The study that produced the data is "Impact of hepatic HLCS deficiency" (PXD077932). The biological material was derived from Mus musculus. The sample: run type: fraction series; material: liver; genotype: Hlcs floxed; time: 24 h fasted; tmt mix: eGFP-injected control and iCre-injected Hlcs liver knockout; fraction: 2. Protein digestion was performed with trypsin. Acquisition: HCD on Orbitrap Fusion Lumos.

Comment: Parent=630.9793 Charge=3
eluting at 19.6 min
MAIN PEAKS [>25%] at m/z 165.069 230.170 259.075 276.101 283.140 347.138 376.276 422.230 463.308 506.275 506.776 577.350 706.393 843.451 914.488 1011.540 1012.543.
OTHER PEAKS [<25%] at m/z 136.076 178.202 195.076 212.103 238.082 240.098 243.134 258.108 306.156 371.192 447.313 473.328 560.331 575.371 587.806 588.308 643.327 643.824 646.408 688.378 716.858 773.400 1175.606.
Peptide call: M(+15.99)QALEQYPAHENSK(+229.16), secure, 99%
Modified residues: oxidation on M1 and a TMT 6/10/11-plex tag on K14; Chemical formula: C78[13C]4H128N21[15N]O27S; Error: +0.9 ppm; Bond coverage: 10 of 13; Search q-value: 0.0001; Organism: Mus musculus; Precursor neutral mass: 1889.916 Da
Marked peaks:
  1012.543 y7 13C
  706.393 y4
  1011.540 y7
  577.350 y3
  506.776 y7^2 13C
  506.275 y7^2
  422.230 y5^2
  347.138 b3
  843.451 y5
  276.101 b2
  463.308 y2
  376.276 y1
  914.488 y6
  230.170 whole tag
  259.075 b2-NH3
  283.140 b3-CH4SO
  588.308 y8^2 13C
  258.108 internal EQ
  212.103 b2-CH4SO
  587.806 y8^2
  643.824 y9-NH3^2 13C
  688.378 y4-H2O
  240.098 internal EQ-H2O
  136.076 Y immonium
  371.192 internal LEQ
  643.327 y9-NH3^2
  306.156 internal PAH
  243.134 internal LE